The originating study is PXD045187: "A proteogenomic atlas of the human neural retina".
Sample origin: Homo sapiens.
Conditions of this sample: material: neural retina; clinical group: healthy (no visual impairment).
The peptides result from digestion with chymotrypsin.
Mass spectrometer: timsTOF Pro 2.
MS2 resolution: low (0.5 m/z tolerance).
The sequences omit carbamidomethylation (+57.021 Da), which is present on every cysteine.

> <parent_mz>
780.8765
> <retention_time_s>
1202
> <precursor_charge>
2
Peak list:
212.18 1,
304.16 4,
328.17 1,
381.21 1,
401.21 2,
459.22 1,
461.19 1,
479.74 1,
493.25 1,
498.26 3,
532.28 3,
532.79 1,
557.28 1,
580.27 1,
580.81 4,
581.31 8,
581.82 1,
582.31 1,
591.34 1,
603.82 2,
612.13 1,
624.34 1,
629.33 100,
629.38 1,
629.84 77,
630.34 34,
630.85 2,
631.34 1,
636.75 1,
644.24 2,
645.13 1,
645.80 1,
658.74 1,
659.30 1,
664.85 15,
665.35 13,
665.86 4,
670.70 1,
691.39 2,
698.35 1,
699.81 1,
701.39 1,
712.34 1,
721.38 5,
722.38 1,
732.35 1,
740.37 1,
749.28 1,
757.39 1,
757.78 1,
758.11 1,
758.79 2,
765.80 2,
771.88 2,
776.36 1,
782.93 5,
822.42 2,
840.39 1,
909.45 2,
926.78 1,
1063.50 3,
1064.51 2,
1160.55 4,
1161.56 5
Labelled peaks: 1063.50 y(11), 532.28 y(11)^2, 1160.55 y(12), 580.81 y(12)^2, 629.33 y(13)^2, 664.85 y(14)^2, 304.16 b(3), 401.21 b(4), 498.26 b(5), 1064.51 y(11) M+1
Rank 1: TMAPPPGSTPSRTGGF
Certainty: 99%
Monoisotopic mass: 1559.7402 Da
Precursor mass error: -1.1 ppm
Matched intensity: 40%
Source protein: RNA-binding protein Musashi homolog 1 (MSI1, O43347)
Taxon: Homo sapiens